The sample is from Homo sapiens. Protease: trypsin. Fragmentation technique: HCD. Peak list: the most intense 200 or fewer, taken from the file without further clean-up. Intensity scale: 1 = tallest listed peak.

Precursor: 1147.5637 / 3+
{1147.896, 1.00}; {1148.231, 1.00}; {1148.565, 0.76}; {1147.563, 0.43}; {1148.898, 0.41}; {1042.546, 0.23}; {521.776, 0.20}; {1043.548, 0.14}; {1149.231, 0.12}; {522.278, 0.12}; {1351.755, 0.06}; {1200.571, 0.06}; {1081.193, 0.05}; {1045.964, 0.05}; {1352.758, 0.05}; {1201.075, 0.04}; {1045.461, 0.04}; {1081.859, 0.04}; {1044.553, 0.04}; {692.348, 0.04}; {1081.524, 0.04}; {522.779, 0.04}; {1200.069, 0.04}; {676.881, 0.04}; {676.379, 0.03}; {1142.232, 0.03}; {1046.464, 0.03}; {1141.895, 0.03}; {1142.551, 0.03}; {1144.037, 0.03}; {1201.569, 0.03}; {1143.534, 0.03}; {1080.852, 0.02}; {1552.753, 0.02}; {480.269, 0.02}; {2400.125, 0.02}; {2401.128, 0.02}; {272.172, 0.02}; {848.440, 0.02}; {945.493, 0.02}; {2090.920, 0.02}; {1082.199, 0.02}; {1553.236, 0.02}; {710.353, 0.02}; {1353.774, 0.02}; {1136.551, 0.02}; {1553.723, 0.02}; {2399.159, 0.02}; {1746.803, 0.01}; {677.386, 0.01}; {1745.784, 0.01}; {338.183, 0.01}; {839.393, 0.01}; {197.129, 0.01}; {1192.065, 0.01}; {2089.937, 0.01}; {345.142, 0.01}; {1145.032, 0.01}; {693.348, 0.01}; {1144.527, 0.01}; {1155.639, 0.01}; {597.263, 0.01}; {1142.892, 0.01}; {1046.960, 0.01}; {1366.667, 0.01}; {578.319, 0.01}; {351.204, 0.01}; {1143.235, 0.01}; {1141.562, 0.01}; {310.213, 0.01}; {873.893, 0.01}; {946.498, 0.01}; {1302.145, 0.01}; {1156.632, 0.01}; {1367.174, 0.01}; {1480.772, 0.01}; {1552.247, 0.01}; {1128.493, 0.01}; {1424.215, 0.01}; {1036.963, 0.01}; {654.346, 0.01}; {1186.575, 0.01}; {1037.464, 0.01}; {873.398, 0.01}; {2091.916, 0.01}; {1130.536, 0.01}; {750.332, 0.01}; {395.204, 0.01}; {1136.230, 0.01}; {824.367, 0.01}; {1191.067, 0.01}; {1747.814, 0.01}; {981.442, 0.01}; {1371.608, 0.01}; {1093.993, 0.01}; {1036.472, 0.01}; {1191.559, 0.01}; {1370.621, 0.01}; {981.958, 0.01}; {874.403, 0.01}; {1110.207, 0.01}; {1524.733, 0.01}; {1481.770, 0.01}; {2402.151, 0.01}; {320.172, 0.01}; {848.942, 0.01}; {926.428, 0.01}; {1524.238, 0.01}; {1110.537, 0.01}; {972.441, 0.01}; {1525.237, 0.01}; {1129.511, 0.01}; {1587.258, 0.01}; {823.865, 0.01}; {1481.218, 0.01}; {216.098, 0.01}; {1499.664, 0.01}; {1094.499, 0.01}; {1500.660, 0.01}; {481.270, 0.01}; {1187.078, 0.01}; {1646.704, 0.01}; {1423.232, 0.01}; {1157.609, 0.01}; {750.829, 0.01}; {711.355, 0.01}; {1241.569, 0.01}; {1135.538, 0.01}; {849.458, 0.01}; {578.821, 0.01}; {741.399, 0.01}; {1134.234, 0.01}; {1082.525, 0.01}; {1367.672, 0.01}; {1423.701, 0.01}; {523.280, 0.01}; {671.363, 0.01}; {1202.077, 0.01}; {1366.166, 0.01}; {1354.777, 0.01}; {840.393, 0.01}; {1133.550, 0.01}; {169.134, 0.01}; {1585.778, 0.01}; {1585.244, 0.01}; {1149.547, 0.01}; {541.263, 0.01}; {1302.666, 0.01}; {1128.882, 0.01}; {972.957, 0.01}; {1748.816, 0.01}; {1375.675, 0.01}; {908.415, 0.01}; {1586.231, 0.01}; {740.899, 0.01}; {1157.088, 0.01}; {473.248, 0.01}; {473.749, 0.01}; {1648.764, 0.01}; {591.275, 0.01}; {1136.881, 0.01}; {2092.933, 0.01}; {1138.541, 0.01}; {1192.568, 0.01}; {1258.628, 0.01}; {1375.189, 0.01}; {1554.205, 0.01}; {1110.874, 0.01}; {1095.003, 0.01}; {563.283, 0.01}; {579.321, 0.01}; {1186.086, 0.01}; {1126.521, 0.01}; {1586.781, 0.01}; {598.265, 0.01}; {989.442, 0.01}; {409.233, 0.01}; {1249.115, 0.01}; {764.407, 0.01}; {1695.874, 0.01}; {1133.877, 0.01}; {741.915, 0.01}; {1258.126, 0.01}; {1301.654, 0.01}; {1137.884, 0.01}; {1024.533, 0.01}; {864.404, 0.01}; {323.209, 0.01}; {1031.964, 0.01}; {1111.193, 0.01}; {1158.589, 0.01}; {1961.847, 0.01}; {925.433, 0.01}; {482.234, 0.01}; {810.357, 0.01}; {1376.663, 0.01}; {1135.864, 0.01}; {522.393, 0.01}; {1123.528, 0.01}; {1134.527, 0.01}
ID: LSHGSDIESSDLEEFVSQEPVIPPGVPDAHPR, probability 0.99
Modified residues: none
Monoisotopic mass: 3439.6532 Da
Mass error: +4.7 ppm
Explained intensity: 83%
Cleavages seen: 26 of 31
Protein: Coiled-coil domain-containing protein 40 (CCDC40, Q4G0X9)
Location: 206-237
Organism: Homo sapiens
Neutral mass: 3439.669 Da
Identified fragments:
int PV-CO	169.134
int PV	197.129
int SQ	216.098
y(2)	272.172
int PVI	310.213
b(3)-H2O	320.172
b(3)	338.183
int SQE	345.142
int PPGV	351.204
b(4)	395.204
y(3)	409.233
y(9) 2+	473.248
y(9) 2+ isotope	473.749
y(4)	480.269
y(4) isotope	481.270
b(5)	482.234
y(10) 2+	521.776
y(10) 2+ isotope	522.278
y(10) 2+ 2nd isotope	522.779
y(10) 2+ 3rd isotope	523.280
int PPGVPD	563.283
y(11) 2+	578.319
y(11) 2+ isotope	578.821
y(11) 2+ 2nd isotope	579.321
b(6)	597.263
b(6) isotope	598.265
y(13) 2+	676.379
y(13) 2+ isotope	676.881
y(13) 2+ 2nd isotope	677.386
y(6)	692.348
y(6) isotope	693.348
b(7)	710.353
b(7) isotope	711.355
y(14) 2+	740.899
b(14) 2+	750.332
b(14) 2+ isotope	750.829
b(15) 2+	823.865
b(15) 2+ isotope	824.367
b(8)	839.393
b(8) isotope	840.393
y(8)	848.440
b(16)-H2O 2+	864.404
b(16) 2+	873.398
b(16) 2+ isotope	873.893
b(9)-H2O	908.415
b(9)	926.428
y(9)	945.493
y(9) isotope	946.498
b(18)-NH3 2+	972.441
y(10)-H2O	1024.533
b(19)-H2O 2+	1036.472
y(10)	1042.546
y(10) isotope	1043.548
y(10) 2nd isotope	1044.553
b(19) 2+	1045.461
b(19) 2+ isotope	1045.964
b(19) 2+ 2nd isotope	1046.464
b(19) 2+ 3rd isotope	1046.960
y(30) 3+	1080.852
y(30) 3+ isotope	1081.193
y(30) 3+ 2nd isotope	1081.524
y(30) 3+ 3rd isotope	1081.859
b(20) 2+	1093.993
b(20) 2+ isotope	1094.499
b(20) 2+ 2nd isotope	1095.003
b(11)	1128.493
b(21)-H2O 2+	1134.527
precursor-H2O 3+	1141.562
precursor-NH3 3+	1141.895
precursor-NH3 3+ isotope	1142.232
b(21) 2+	1143.534
b(21) 2+ isotope	1144.037
precursor 3+	1147.563
precursor 3+ isotope	1147.896
precursor 3+ 2nd isotope	1148.231
precursor 3+ 3rd isotope	1148.565
y(11)	1155.639
y(21) 2+	1157.088
b(22)-H2O 2+	1191.067
b(22)-H2O 2+ isotope	1191.559
b(22)-H2O 2+ 2nd isotope	1192.065
b(22)-H2O 2+ 3rd isotope	1192.568
b(22) 2+	1200.069
b(22) 2+ isotope	1200.571
b(22) 2+ 2nd isotope	1201.075
b(22) 2+ 3rd isotope	1201.569
b(12)	1241.569
y(23)-H2O 2+	1249.115
y(23) 2+	1258.126
y(23) 2+ isotope	1258.628
y(24) 2+	1301.654
y(13)	1351.755
y(13) isotope	1352.758
y(25) 2+	1366.166
b(26)-NH3 2+	1366.667
b(26)-NH3 2+ isotope	1367.174
b(26)-NH3 2+ 2nd isotope	1367.672
b(13)	1370.621
b(26) 2+	1375.189
b(27) 2+	1423.701
b(27) 2+ isotope	1424.215
y(14)	1480.772
b(28) 2+	1481.218
y(14) isotope	1481.770
b(14)	1499.664
b(14) isotope	1500.660
y(29) 2+	1552.247
y(29) 2+ isotope	1552.753
b(30) 2+	1585.244
b(15)	1646.704
y(16)	1695.874
b(16)	1745.784
b(19)	2089.937
b(22)	2399.159